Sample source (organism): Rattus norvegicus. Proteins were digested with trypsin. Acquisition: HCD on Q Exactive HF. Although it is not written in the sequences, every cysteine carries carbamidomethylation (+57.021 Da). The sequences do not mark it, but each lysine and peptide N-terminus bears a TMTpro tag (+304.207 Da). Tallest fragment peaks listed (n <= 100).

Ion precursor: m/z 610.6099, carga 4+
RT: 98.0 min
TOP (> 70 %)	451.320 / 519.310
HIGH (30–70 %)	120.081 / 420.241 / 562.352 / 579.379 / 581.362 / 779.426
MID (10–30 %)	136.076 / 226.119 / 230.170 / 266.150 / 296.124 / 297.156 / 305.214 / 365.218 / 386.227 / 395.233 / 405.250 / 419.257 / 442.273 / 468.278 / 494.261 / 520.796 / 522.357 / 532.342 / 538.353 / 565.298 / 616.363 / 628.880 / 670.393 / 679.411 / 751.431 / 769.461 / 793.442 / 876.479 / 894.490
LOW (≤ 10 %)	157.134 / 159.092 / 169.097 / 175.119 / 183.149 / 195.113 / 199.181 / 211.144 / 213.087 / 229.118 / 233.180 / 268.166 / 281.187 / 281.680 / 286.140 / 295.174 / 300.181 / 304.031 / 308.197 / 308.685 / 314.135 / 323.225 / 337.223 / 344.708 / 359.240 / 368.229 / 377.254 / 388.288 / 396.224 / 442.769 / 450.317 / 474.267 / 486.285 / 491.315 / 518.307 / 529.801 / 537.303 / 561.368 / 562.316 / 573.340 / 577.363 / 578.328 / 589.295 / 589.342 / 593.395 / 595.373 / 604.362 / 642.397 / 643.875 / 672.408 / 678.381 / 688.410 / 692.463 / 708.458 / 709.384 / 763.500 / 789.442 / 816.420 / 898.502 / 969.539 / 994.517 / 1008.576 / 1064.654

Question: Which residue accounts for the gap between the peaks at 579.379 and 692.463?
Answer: The separation is 113.084, consistent with leucine or isoleucine (L/I) at residue mass 113.084.

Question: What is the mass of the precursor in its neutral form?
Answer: Multiplying (m/z − 1.00728) by 4 gives a neutral mass of 2438.410 Da.

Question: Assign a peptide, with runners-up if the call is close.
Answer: DVPYPPPLPPAVEAIQK
Confidence: near certain, 99%

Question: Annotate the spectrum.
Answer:
mz,ion
136.076,imm Y
266.150,int(PPA)
268.166,int(PAV)
281.680,y2-NH3++
305.214,tag ion
308.197,int(PPL)
365.218,int(PPAV)
405.250,int(PPPL)
420.241,b1
451.320,y1
491.315,a2
494.261,int(PPAVE)
519.310,b2
561.368,y2-H2O
562.352,y2-NH3
565.298,int(PPAVEA)
573.340,int(PPLPPA)
579.379,y2
616.363,b3
628.880,y9++
692.463,y3
751.431,a4
763.500,y4
779.426,b4
876.479,b5

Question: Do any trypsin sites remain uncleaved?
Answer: The peptide contains none.

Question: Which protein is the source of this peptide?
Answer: Prostaglandin reductase 2 (Ptgr2, Q5BK81), residues 262 to 278; it is shared, with other genes numbering 1.

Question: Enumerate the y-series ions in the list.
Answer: y1, y2, y3, y4 and y9.